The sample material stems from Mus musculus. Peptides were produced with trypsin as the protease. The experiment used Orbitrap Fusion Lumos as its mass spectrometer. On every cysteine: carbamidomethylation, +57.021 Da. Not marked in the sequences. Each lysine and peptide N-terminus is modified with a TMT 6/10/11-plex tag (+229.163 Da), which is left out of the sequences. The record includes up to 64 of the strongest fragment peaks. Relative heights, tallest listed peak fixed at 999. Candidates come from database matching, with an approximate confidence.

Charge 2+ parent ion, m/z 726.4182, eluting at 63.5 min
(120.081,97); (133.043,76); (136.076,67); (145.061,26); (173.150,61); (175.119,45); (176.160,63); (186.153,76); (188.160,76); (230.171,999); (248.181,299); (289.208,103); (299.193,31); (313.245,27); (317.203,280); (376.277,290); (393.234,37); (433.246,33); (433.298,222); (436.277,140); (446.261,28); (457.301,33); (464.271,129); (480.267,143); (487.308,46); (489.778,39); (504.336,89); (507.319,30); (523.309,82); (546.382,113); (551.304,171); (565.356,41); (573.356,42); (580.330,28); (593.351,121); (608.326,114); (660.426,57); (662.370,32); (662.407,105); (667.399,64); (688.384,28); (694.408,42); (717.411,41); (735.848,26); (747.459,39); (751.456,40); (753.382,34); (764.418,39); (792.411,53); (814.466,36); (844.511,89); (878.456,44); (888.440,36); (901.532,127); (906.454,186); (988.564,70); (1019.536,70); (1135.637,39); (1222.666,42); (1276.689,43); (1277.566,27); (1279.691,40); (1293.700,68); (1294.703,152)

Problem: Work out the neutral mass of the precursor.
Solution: Neutral mass: 1450.822 Da; formula: (m/z − 1.00728) × 2.

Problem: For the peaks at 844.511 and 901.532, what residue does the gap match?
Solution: Delta = 57.021; match: glycine (G) (residue mass 57.021).

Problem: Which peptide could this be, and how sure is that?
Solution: SFSGPSNLGK, probability 99%

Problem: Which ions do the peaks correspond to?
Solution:
Imm-F	120.081
internal SG	145.061
intact tag	230.171
a1	289.208
b1	317.203
y1	376.277
y2	433.298
a2	436.277
b2-H2O	446.261
b2	464.271
a3	523.309
y3	546.382
b3	551.304
a4	580.330
b4	608.326
y4	660.426
p-H2O 2+	717.411
y5	747.459
a6	764.418
b6	792.411
y6	844.511
a7	878.456
b7-H2O	888.440
y7	901.532
b7	906.454
y8	988.564
b8	1019.536
y9	1135.637

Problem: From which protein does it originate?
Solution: Serine-rich coiled-coil domain-containing protein 2 (Ccser2, Q3UHI0), residues 142 to 151.

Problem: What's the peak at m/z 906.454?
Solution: m/z 906.454 is identified as b7, representing the first 7 residues (SFSGPSN), charge 1+.

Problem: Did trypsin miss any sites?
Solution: None were missed.